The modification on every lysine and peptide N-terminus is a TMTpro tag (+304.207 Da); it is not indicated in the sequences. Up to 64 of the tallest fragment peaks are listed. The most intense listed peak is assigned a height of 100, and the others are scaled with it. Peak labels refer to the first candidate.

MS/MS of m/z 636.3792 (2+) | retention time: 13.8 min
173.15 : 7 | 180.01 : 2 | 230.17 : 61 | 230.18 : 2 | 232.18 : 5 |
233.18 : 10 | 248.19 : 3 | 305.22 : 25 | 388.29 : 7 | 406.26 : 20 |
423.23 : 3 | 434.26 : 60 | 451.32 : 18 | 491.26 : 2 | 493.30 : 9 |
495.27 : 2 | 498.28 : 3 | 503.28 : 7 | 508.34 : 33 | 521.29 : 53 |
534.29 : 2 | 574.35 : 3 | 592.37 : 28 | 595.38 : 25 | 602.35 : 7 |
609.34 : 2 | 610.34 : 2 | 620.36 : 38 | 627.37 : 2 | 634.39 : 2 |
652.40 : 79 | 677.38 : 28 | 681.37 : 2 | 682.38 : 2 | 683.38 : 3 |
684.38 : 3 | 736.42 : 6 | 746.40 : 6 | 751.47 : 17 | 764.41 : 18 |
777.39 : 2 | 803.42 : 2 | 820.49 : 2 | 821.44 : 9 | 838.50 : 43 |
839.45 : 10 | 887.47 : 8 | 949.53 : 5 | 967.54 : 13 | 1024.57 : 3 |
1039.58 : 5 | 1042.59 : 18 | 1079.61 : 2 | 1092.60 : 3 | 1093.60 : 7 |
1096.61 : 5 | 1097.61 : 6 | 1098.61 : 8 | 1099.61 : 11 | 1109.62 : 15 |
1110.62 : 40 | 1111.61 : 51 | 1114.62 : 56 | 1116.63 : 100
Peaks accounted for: {"305.22": "intact tag", "406.26": "a1", "434.26": "b1", "451.32": "y1", "493.30": "a2", "503.28": "b2-H2O", "508.34": "y2", "521.29": "b2", "592.37": "a3", "595.38": "y3", "602.35": "b3-H2O", "620.36": "b3", "627.37": "precursor-H2O 2+", "634.39": "y4-H2O", "652.40": "y4", "677.38": "b4", "736.42": "a5", "746.40": "b5-H2O", "751.47": "y5", "764.41": "b5", "803.42": "b6-H2O", "820.49": "y6-H2O", "821.44": "b6", "838.50": "y6"}
Putative IDs:
1. ESVGSGK (prob. 0.99)
PTMs: only the fixed ones | Chemical formula: C42[13C]14H96N10[15N]4O18 | Intensity explained: 52% | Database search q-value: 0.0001 | Observed mass: 1270.744 Da

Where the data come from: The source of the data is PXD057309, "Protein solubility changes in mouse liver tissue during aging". The material is from Mus musculus. The sample: run type: fraction series; material: liver; fraction: 31. Enzyme: trypsin. The instrument in this experiment was Orbitrap Exploris 480; ions were fragmented by HCD.